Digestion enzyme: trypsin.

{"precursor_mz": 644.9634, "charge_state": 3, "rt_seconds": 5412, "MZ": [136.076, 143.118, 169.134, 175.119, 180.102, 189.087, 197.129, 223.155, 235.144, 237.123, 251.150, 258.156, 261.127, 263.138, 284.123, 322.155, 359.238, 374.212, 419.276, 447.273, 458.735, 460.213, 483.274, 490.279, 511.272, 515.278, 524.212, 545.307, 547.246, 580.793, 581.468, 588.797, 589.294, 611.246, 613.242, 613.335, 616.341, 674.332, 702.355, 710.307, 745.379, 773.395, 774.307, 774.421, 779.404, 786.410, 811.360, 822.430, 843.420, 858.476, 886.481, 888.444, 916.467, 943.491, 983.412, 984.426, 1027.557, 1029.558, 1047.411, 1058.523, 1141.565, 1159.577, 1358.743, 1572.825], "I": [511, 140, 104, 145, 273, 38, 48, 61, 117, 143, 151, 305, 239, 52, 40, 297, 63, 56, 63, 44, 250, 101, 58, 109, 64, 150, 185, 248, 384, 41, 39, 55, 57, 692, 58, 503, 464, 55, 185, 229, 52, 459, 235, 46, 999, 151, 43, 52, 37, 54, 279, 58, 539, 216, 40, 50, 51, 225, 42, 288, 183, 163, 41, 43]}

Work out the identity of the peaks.
immonium Y 136.076
a2 143.118
y1 175.119
y2-CH4SO 258.156
internal-PDA 284.123
y2 322.155
y4-CH4SO 460.213
b4 490.279
y4 524.212
y5-CH4SO 547.246
y5 611.246
b6 702.355
y6-CH4SO 710.307
b7 773.395
y6 774.307
y7-CH4SO 811.360
b8 886.481
b9 943.491
y9-CH4SO 983.412
y9 1047.411
b10 1058.523
b11-H2O 1141.565
b11 1159.577

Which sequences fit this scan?
GIYRPDALGDTYSSDM[+15.9949]R
Probability correct: 99%

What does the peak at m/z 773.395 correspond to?
Identity of m/z 773.395: b7 - the first 7 residues (GIYRPDA), charge 1+.

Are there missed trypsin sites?
No missed cleavages.

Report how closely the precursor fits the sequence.
From the calculated m/z, 644.9634, an error of 0.0 ppm follows.